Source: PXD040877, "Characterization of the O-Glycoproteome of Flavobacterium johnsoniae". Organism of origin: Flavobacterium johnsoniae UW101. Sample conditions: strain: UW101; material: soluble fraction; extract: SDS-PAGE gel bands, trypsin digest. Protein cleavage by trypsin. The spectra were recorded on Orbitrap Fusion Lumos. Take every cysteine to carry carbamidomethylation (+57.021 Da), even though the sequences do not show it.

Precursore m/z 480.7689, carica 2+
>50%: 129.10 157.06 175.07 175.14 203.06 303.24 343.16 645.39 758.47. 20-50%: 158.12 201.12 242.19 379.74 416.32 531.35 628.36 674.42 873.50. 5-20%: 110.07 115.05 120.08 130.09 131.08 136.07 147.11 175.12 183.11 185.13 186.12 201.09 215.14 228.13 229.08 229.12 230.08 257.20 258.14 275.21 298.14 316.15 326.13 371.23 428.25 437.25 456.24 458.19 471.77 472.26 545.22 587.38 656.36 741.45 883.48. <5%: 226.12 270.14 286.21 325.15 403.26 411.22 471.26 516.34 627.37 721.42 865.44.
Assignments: [(147.11, "y1"), (303.24, "y2"), (416.32, "y3"), (531.35, "y4"), (645.39, "y5"), (758.47, "y6"), (379.74, "y6 2+"), (873.50, "y7"), (437.25, "y7 2+"), (203.06, "b2"), (316.15, "b3"), (545.22, "b5"), (129.10, "y1-H2O"), (130.09, "y1-NH3"), (286.21, "y2-NH3"), (627.37, "y5-H2O"), (628.36, "y5-NH3"), (741.45, "y6-NH3"), (371.23, "y6-NH3 2+"), (428.25, "y7-H2O 2+"), (298.14, "b3-H2O"), (175.07, "a2"), (471.77, "precursor-H2O 2+"), (472.26, "precursor-NH3 2+"), (201.12, "int DL-CO"), (228.13, "int LN"), (229.12, "int DL"), (230.08, "int ND"), (343.16, "int DLN"), (456.24, "int LNDL"), (458.19, "int DLND")]
Likeliest peptide: SDLNDLK[Dimethyl]K - strong
Mods: dimethylation on K7
Precursor mass error: -5.7 ppm
Explained intensity: 69%
Bond coverage: 7 of 7
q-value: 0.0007
Source protein: Transcriptional regulator (Fjoh_1848, A5FIU0)
Protein positions: 294-301
Measured neutral mass: 959.523 Da
Order not shown by the fragments: none